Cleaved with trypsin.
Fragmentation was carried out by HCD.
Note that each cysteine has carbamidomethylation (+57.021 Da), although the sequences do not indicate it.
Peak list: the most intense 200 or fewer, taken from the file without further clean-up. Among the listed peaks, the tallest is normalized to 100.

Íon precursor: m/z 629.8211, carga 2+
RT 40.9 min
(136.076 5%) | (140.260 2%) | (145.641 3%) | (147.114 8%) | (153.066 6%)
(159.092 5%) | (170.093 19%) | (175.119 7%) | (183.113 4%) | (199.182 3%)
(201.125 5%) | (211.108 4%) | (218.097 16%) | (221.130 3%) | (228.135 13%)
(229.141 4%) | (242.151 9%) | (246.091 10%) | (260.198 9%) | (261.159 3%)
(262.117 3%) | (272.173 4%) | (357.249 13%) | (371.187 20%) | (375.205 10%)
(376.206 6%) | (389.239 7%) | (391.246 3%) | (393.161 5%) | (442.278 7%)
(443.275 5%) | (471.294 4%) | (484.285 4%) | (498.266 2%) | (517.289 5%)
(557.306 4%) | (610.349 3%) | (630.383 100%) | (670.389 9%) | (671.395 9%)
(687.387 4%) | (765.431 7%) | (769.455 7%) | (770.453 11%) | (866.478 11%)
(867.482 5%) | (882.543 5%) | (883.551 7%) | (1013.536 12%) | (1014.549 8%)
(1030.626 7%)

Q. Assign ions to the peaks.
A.
- 147.114: y1
- 218.097: a2
- 246.091: b2
- 260.198: y2
- 357.249: y3
- 393.161: b3
- 471.294: y4
- 498.266: y8-H2O(2+)
- 765.431: y6
- 866.478: y7
- 867.482: y7 isotope

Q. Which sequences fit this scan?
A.
#1 NMFTFFNPIK: confident

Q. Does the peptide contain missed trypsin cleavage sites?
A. None.